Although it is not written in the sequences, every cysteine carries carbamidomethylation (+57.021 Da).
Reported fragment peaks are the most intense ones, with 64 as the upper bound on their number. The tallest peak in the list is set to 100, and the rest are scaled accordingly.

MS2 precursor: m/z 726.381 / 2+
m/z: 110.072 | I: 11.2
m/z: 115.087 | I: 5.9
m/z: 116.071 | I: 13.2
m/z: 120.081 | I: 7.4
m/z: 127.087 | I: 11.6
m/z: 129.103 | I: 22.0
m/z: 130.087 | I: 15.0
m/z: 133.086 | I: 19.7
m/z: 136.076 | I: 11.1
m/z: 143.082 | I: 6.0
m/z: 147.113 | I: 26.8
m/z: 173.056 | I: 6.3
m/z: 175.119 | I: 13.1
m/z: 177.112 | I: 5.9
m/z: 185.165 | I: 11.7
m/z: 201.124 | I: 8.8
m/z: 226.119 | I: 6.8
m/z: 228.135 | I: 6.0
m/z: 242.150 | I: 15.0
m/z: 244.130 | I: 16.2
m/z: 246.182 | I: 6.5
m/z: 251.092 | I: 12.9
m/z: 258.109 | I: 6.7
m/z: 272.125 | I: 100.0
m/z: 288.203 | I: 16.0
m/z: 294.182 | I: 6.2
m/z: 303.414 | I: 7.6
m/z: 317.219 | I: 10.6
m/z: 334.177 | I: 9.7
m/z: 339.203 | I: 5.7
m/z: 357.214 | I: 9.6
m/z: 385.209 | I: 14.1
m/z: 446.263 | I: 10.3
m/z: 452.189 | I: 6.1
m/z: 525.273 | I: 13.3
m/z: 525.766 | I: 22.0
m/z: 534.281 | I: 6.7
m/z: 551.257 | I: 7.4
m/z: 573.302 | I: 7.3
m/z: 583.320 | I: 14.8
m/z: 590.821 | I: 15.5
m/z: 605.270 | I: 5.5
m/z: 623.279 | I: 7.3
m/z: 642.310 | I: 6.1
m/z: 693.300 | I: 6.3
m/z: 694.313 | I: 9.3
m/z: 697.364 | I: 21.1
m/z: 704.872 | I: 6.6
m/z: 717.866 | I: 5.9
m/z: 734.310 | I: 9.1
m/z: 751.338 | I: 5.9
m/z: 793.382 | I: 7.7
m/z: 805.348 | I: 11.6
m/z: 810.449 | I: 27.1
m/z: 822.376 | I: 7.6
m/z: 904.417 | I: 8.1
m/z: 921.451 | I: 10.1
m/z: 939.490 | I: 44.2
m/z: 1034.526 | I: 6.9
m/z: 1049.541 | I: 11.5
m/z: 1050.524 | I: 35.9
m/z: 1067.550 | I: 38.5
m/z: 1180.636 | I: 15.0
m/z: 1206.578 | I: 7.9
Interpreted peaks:
  147.113 y1 +K
  246.182 y2 +V
  317.219 y3 +A
  446.263 y4 +E
  583.320 y5 +H
  697.364 y6 +N
  810.449 y7 +I
  939.490 y8 +E
  1067.550 y9 +Q
  534.281 y9++
  1180.636 y10 +I
  590.821 y10++
  173.056 b2 +GD
  272.125 b3 +V
  385.209 b4 +I
  642.310 b6 +QE
  1206.578 b11
  129.103 y1-H2O
  130.087 y1-NH3
  1049.541 y9-H2O
  1050.524 y9-NH3
  525.273 y9-H2O++
  525.766 y9-NH3++
  244.130 a3
  357.214 a4
  717.866 precursor-NH3++
  228.135 int IN
  242.150 int IQ
  258.109 int QE
  452.189 int NHEA
  110.072 imm H
Shortlist:
#1 GDVIQEINHEAVK (99%)
Modifications: none
Chemical formula: C62H102N18O22
Intensity explained: 66%
Bond coverage: 11 of 12
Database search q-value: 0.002
Taxon: Candidatus Nitrospira
Order not fixed by the main ion series: G1-D2

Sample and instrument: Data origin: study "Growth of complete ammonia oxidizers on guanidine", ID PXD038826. The specimen is from Candidatus Nitrospira inopinata. Proteins were proteolysed with trypsin. Mass spectrometer: Q Exactive HF. Fragmentation method: HCD.